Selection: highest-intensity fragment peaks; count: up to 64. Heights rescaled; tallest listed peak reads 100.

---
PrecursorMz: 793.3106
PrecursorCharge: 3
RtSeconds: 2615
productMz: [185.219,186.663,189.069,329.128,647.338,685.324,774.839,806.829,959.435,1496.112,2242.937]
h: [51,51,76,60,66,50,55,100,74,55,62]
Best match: GMGTC[Carbamidomethyl]C[Carbamidomethyl]VSGC[Carbamidomethyl]GDINM[Oxidation]DEENKK 60%
Precursor neutral mass: 2376.910 Da
Peak annotations:
b2 189.069
b4-H2O 329.128
y5 647.338
y14++ 806.829

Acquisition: Sample conditions: organism: human gut metagenome; material: feces. The digesting enzyme was trypsin. Mass spectrometer: Q Exactive HF.